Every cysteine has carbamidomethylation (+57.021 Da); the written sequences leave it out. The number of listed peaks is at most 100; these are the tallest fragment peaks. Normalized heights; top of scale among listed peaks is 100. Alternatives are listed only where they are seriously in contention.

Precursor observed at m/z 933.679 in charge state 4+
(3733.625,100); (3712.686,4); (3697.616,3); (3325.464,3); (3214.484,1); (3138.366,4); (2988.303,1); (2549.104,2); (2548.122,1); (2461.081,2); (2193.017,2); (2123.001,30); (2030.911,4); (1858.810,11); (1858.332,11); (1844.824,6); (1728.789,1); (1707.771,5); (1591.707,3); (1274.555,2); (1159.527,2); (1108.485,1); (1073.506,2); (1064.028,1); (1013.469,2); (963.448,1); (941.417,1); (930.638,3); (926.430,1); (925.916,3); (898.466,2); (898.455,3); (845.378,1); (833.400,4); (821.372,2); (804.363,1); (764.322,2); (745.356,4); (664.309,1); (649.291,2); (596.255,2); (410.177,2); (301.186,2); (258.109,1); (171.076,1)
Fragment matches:
- 649.291: y7+
- 764.322: y8+ +D
- 963.448: y10+ +AK
- 1728.789: y17+
- 1013.469: y20++ +PLS
- 2123.001: y21+ +P
- 258.109: b2+ +QE
- 1591.707: b16-H2O+
- 845.378: b17-NH3++
Proposed peptide: QEASTGQSPEDHASLAPPLSPDHSSLEAKDGESGGSR
Est. probability: 60%
Neutral mass: 3730.687 Da

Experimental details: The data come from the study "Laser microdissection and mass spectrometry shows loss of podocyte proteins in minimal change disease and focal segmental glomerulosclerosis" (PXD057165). Sampled organism(s): Homo sapiens. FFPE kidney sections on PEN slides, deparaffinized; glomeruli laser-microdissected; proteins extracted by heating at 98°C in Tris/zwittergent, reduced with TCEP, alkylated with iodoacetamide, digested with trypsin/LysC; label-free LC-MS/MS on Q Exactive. Experimental condition: material: kidney glomeruli (laser-microdissected, FFPE biopsy); clinical group: minimal change disease. Proteolytic enzyme: trypsin. Data were collected on Q Exactive.